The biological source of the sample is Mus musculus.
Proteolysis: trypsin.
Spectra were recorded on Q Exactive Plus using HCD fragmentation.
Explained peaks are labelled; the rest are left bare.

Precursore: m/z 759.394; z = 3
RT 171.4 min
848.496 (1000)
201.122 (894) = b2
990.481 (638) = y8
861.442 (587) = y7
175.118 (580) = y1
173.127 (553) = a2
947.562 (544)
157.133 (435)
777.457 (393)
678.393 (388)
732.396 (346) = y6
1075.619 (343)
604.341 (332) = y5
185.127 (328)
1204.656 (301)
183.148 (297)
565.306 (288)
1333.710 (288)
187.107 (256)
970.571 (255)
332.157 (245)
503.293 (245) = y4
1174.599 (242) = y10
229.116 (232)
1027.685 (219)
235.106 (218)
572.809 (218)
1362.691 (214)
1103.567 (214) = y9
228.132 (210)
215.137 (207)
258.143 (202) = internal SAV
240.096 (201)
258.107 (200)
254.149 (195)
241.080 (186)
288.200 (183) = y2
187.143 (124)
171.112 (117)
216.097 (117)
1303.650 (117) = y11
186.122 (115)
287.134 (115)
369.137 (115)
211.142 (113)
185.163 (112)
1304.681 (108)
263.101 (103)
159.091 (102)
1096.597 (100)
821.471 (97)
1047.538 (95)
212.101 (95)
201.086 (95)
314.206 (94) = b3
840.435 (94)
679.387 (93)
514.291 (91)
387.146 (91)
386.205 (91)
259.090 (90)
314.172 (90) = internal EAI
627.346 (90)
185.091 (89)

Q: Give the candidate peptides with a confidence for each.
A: SLLSSVESAVEAIEEQTSQIR - confident

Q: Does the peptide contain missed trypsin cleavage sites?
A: None were missed.